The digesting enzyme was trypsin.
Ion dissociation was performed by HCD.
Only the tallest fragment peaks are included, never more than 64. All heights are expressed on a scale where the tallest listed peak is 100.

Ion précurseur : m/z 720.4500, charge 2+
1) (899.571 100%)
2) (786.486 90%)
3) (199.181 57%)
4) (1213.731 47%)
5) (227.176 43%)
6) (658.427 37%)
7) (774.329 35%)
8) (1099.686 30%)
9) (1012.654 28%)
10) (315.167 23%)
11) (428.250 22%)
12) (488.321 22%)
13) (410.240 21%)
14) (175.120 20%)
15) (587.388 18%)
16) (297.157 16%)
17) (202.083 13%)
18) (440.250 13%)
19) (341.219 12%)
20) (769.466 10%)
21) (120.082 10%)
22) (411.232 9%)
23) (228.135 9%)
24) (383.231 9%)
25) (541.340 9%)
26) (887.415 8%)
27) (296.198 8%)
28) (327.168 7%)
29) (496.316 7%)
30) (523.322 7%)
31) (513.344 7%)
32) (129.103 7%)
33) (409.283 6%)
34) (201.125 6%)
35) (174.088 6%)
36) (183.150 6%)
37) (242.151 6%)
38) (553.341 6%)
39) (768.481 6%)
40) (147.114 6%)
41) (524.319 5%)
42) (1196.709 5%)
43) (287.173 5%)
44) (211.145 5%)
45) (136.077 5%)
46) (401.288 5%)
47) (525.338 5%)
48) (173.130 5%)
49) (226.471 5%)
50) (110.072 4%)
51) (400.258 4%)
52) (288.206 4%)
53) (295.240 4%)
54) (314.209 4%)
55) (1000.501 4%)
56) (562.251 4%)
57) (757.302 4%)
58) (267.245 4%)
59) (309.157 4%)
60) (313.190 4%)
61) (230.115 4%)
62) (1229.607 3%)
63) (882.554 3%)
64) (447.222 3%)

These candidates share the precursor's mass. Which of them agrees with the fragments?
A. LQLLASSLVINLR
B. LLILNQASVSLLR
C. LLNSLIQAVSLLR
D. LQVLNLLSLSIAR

C, sequence LLNSLIQAVSLLR. Looking at matched b and y ions, we get 3 for A, 7 for B, 15 for C and 4 for D.

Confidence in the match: 0.99
Peak identities: internal-SL-CO at 173.130, internal-NS-CO at 174.088, y1 at 175.120, a2 at 199.181, internal-SL at 201.125, internal-NS at 202.083, b2 at 227.176, internal-LN at 228.135, internal-IQ at 242.151, y2 at 288.206, internal-SLI-H2O at 296.198, internal-LNS-H2O at 297.157, internal-IQA at 313.190, internal-SLI at 314.209, internal-LNS at 315.167, b3 at 341.219, a4 at 400.258, y3 at 401.288, b4-H2O at 410.240, b4 at 428.250, y4 at 488.321, a5 at 513.344, b5-H2O at 523.322, b5 at 541.340, y5 at 587.388, y6 at 658.427, y7-H2O at 768.481, y7-NH3 at 769.466, y7 at 786.486, y8 at 899.571, y9 at 1012.654, y10 at 1099.686, y11-NH3 at 1196.709, y11 at 1213.731